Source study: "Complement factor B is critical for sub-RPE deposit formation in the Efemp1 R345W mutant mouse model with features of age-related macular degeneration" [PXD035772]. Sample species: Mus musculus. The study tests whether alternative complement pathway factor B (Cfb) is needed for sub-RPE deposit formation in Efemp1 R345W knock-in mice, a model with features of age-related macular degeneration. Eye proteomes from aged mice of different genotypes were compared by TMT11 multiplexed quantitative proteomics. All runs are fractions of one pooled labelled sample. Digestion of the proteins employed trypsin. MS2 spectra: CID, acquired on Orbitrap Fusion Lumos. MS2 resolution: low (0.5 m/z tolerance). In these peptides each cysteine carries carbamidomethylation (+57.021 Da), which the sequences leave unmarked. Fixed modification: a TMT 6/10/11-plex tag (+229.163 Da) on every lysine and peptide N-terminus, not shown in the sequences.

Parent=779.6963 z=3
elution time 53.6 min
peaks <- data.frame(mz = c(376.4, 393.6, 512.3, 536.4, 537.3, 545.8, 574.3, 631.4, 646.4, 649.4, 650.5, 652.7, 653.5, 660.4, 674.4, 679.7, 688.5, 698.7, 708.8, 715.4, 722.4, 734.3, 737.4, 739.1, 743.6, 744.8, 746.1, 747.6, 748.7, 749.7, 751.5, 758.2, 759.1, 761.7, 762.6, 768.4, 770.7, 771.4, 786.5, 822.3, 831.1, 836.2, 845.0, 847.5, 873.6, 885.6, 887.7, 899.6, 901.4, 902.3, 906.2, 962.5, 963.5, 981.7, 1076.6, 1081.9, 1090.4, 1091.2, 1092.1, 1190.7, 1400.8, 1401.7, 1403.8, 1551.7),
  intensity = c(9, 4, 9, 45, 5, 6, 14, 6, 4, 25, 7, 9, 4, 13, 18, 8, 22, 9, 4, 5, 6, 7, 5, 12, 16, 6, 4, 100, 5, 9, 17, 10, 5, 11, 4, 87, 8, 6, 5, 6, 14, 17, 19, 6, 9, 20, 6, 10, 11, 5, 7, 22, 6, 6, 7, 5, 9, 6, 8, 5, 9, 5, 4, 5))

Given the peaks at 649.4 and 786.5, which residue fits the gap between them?
They sit 137.1 apart, and that matches histidine (H) (residue mass 137.1).

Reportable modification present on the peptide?
Modifications to report: none.

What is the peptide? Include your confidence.
1. TNECLDNNGGCSHICK - near certain

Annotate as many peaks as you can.
- y4-H2O, 768.4
- y2, 536.4
- y3, 649.4
- b6, 962.5
- y10^2, 688.5
- b13^2, 845.0
- b13-H2O^2, 836.2
- b3 or y8^2, 574.3
- b14^2, 901.4
- b10^2, 652.7
- y5, 873.6
- y1, 376.4
- y3 isotope, 650.5
- b4, 734.3
- b7, 1076.6
- b6 isotope, 963.5
- b5, 847.5
- y7^2, 545.8
- b15^2, 981.7
- y4, 786.5
- y2 isotope, 537.3
- b12, 1551.7
- b8, 1190.7

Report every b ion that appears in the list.
b4, b5, b6, b7, b8, b10, b12, b13, b14 and b15.

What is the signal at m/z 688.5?
The signal at m/z 688.5 is annotated y10^2: the last 10 residues (NNGGCSHICK), charge 2+.

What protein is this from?
Low-density lipoprotein receptor (Ldlr, P35951), residues 316 to 331.